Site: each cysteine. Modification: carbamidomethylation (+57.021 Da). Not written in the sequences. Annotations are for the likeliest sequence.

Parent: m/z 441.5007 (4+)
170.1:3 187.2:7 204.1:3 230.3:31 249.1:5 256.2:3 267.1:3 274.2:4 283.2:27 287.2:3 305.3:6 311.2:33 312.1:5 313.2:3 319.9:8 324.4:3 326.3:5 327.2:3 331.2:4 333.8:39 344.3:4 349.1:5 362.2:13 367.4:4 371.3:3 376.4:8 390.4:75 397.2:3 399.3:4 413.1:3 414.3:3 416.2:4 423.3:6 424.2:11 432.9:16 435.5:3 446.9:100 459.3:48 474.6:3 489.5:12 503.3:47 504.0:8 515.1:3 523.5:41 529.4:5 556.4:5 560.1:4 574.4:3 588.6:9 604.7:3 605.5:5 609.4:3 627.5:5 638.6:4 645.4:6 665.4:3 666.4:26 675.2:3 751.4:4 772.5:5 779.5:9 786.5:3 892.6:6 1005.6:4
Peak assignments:
- y2, 204.1
- y3, 305.3
- y4, 362.2
- y5, 459.3
- y5²⁺, 230.3
- y7, 645.4
- b4, 416.2
- b5, 529.4
- b6, 666.4
- b6²⁺, 333.8
- b7, 779.5
- b7²⁺, 390.4
- b8, 892.6
- b8²⁺, 446.9
- b9, 1005.6
- b9²⁺, 503.3
- b11²⁺, 588.6
- y2-NH3, 187.2
- y3-H2O, 287.2
- y4-H2O, 344.3
- y7-H2O, 627.5
- b3-H2O, 283.2
- b4-NH3, 399.3
Top candidate: SRGDLHLLLIGEPGTGK (secure)
Molecular formula: C77H131N23O24; Share of listed intensity explained: 65%; Bond coverage: 12 of 16; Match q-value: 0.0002; Observed mass: 1761.974 Da

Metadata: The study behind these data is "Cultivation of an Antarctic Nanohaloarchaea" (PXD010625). Protein digestion was performed with trypsin. Acquired on Orbitrap Fusion Lumos. Fragment masses are of low resolution, good to about 0.5 m/z.